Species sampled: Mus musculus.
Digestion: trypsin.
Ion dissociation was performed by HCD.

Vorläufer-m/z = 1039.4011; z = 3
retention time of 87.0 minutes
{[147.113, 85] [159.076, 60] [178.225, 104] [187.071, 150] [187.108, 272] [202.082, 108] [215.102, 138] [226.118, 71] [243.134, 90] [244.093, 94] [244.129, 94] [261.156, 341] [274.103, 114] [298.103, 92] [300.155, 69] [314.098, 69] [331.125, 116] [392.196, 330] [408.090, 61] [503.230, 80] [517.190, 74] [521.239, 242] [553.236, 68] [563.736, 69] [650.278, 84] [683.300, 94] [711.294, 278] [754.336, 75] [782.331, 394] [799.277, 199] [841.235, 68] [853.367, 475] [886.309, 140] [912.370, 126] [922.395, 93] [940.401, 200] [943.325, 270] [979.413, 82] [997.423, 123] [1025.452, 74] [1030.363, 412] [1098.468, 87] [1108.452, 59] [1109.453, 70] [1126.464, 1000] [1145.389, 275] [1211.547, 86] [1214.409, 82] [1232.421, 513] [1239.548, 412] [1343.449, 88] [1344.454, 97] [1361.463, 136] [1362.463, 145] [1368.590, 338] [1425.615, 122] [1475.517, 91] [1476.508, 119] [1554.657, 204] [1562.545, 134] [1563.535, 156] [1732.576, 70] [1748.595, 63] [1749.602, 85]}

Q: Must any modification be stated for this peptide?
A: Yes, as follows: methylthio (MMTS) blocking on C24.

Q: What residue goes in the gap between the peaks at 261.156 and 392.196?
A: The gap comes to 131.040. The residue that fits is methionine (M), residue mass 131.040.

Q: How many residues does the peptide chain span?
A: Its length is 29 residues.

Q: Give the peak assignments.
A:
mz,ion
147.11,y1 +K
261.16,y2 +N
392.20,y3 +M
521.24,y4 +E
650.28,y5 +E
799.28,y6 +C(+45.99)
886.31,y7 +S
943.33,y8 +G
1030.36,y9 +S
1145.39,y10 +D
1232.42,y11 +S
1361.46,y12 +E
1475.52,y13 +N
1562.55,y14 +S
1748.60,y16 +GE
215.10,b2 +DV
711.29,b6
782.33,b7 +A
853.37,b8 +A
940.40,b9 +S
997.42,b10 +G
1126.46,b11 +E
563.74,b11^2+
1239.55,b12 +I
1368.59,b13 +E
1425.62,b14 +G
1554.66,b15 +E
244.13,y2-NH3
503.23,y4-H2O
1214.41,y11-H2O
1343.45,y12-H2O
922.40,b9-H2O
979.41,b10-H2O
1108.45,b11-H2O
187.11,a2
683.30,a6
754.34,a7
1098.47,a11
1211.55,a12
159.08,internal-AS
187.07,internal-GE
202.08,internal-SN
243.13,internal-EI
244.09,internal-NE
274.10,internal-SGE
300.16,internal-GEI
331.13,internal-ESN
408.09,internal-C(+45.99)EE
1109.45,b11-H2O iso1
1344.45,y12-H2O iso1
1362.46,y12 iso1
1476.51,y13 iso1
1563.54,y14 iso1
1749.60,y16 iso1

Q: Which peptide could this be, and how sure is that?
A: DVETEHAASGEIEGESNESDSGSC(+45.99)EEMNK (99%)

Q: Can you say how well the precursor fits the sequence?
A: Expected m/z 1039.4010; deviation +0.1 ppm.

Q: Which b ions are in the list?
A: b2, b6, b7, b8, b9, b10, b11, b12, b13, b14 and b15.